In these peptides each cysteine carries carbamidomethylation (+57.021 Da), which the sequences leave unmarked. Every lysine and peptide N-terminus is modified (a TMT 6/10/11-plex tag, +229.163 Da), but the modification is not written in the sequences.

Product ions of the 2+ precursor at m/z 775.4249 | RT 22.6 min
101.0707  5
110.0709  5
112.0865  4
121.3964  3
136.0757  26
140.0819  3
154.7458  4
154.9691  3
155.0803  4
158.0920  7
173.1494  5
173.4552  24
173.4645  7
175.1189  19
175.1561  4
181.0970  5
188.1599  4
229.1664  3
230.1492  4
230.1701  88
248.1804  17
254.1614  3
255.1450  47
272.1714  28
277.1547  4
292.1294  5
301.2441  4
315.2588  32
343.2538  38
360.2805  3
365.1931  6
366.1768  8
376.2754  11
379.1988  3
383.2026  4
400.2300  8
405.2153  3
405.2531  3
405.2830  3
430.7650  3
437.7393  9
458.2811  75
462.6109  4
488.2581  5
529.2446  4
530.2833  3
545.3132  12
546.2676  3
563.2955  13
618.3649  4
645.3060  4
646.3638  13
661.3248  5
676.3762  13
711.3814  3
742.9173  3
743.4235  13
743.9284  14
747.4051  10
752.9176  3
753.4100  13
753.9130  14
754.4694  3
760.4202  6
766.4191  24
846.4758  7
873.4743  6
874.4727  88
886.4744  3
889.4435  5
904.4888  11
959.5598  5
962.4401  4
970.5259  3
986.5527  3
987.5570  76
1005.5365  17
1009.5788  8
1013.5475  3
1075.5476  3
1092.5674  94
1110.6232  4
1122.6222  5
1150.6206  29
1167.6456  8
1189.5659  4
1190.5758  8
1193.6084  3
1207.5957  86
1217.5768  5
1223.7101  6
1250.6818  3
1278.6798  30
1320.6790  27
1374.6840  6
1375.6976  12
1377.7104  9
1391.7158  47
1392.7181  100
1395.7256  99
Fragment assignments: [(101.0707, "immonium Q"), (112.0865, "immonium R-17"), (136.0757, "immonium Y"), (158.0920, "y1-17"), (175.1189, "y1"), (230.1701, "intact tag"), (254.1614, "y2-18"), (255.1450, "y2-17"), (272.1714, "y2"), (277.1547, "internal IY"), (292.1294, "internal YQ"), (315.2588, "a1"), (343.2538, "b1"), (383.2026, "y3-17"), (400.2300, "y3"), (405.2153, "internal IYQ"), (458.2811, "b2"), (545.3132, "b3"), (546.2676, "y4-17"), (563.2955, "y4"), (618.3649, "a4"), (646.3638, "b4"), (676.3762, "y5"), (766.4191, "parent-18^2"), (846.4758, "a6"), (874.4727, "b6"), (886.4744, "y7-18"), (904.4888, "y7"), (959.5598, "a7"), (987.5570, "b7"), (1005.5365, "y8"), (1075.5476, "y9-17"), (1092.5674, "y9"), (1122.6222, "a8"), (1150.6206, "b8"), (1190.5758, "y10-17"), (1207.5957, "y10"), (1250.6818, "a9"), (1278.6798, "b9")]
Proposed peptide: IDSTEVIYQPR (0.99)
Monoisotopic mass: 1548.8351 Da
Share of listed intensity explained: 60%
Cleavages seen: 9 of 10
From protein: Serine/threonine-protein kinase STK11 (STK11, Q15831)
Position in protein: 29-39
Organism: Homo sapiens
Observed mass: 1548.835 Da
Order not fixed by the main ion series: E5-V6

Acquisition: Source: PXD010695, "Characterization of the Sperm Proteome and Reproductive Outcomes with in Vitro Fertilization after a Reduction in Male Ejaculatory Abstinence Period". The sample analysed here came from Homo sapiens. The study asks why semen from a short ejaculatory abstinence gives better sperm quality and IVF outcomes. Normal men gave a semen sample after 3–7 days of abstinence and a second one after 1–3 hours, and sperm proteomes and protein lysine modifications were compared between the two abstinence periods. The sample: material: sperm from semen; clinical group: normal. The protease here was trypsin. Instrument: Orbitrap Fusion, HCD.